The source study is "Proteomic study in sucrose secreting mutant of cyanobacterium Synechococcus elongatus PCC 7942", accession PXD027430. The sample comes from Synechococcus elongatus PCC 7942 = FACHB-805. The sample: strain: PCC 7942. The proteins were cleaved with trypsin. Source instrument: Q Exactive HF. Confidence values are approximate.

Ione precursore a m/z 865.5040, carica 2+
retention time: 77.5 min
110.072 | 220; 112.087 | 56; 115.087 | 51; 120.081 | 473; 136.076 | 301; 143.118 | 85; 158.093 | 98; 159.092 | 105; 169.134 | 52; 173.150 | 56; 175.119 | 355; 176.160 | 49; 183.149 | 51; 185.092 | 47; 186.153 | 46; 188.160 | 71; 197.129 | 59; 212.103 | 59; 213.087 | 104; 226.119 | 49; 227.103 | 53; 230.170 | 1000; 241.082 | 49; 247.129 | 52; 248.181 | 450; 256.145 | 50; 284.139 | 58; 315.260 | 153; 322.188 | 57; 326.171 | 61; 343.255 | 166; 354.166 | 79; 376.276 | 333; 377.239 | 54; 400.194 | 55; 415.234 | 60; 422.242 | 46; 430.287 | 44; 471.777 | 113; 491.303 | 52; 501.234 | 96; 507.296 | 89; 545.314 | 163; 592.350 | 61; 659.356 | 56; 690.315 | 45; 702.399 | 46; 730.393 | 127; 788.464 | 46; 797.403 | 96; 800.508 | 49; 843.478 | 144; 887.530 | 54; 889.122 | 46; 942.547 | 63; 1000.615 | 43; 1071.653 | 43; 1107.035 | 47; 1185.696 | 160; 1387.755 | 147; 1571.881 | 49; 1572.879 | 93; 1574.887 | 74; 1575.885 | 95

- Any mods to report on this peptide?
  Yes, list a TMT 6/10/11-plex tag on the N-terminus.

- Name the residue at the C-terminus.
  The residue is arginine (R).

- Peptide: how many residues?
  Peptide length = 15 residues.

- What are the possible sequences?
  [+229.1629]-ISDNALVAAAVLSTR
Confidence: very high, 99%

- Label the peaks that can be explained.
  {"immonium R-NH3": 112.09, "y1-NH3": 158.09, "y1": 175.12, "cleaved tag": 230.17, "a1": 315.26, "b1": 343.26, "b2": 430.29, "b3": 545.31, "b4": 659.36, "a5": 702.40, "b5": 730.39, "y8": 788.46, "b6": 843.48, "y9": 887.53, "b7": 942.55, "y10": 1000.62, "y11": 1071.65, "y12": 1185.70, "y14": 1387.76}

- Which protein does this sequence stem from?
  Chaperone protein ClpB 1 (clpB1, P53533), residues 367 to 381 (shared; other genes: 1).